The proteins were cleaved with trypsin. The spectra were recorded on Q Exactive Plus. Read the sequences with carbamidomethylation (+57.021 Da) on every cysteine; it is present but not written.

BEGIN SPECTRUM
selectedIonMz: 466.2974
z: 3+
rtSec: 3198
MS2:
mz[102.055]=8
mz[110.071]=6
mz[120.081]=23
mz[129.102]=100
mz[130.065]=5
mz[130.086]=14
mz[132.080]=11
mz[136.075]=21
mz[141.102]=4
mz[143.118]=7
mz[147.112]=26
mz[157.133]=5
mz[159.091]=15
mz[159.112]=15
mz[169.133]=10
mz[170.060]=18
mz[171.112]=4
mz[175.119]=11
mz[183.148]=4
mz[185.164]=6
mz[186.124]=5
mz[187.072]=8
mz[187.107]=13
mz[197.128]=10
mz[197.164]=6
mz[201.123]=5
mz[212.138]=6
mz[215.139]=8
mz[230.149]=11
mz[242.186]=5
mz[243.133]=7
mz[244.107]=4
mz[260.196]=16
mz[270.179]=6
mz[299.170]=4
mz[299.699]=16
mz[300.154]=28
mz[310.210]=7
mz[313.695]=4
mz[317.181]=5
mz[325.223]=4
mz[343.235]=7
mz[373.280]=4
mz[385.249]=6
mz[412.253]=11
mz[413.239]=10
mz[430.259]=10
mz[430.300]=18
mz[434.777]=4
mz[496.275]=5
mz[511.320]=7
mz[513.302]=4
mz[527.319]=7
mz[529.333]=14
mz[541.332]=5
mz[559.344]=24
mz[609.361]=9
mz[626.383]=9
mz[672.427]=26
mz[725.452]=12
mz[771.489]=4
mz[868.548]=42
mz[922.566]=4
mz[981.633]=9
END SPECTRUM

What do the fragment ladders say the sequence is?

The precursor appears at m/z 466.2974 with charge 3+; its neutral mass is 1395.870 Da.

y-ion series, C-terminus onward, starting at 19.018 (water plus a proton):
y1 147.112: +128.094 = K
y2 260.196: +113.084 = L/I
y3 373.280: +113.084 = L/I
y4 430.300: +57.020 = G
y5 559.344: +129.044 = E
y6 672.427: +113.083 = L/I
y7 771.489: +99.062 = V
y8 868.548: +97.059 = P
y9 981.633: +113.085 = L/I
Subtracting the last y ion from MH+: 415.24 = a gap that this step does not resolve

b ions: N-terminus first, starting mass one proton (1.007):
b2 187.107: +186.100 = a gap that may be S + V (this step gives no order)
b ion 529.333: +342.226 = a gap that this step does not resolve
b ion 626.383: +97.050 = P
b ion 725.452: +99.069 = V

Between the cleavages of b 187.107 and y 981.633, by the precursor mass: 229.14 = a gap that may be K + T (this step gives no order)

From these steps alone: [186.100 Da][229.14 Da]LPVLEGLLK. I and L are not distinguished.

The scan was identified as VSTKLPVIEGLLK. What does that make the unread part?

186.100 = VS (calculated 186.100)
229.14 = TK (calculated 229.143)
Peptide mass: 1395.870 Da (calculated).

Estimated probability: 99%
Ion assignments: 129.10 -> y1-H2O; 868.55 -> y8; 300.15 -> IEG internal; 147.11 -> y1; 672.43 -> y6; 559.34 -> y5; 430.30 -> y4; 260.20 -> y2; 159.11 -> a2; 130.09 -> y1-NH3; 529.33 -> b5; 187.11 -> b2; 725.45 -> b7; 413.24 -> IEGL internal; 609.36 -> b6-NH3; 981.63 -> y9; 626.38 -> b6; 102.06 -> immonium E; 310.21 -> LPV internal; 343.24 -> TKL internal; 511.32 -> b5-H2O; 317.18 -> STK internal; 496.28 -> PVIEG internal; 541.33 -> y5-H2O; 242.19 -> y2-H2O; 325.22 -> TKL-H2O internal; 299.17 -> STK-H2O internal; 771.49 -> y7; 434.78 -> y8++; 313.70 -> b6++; 373.28 -> y3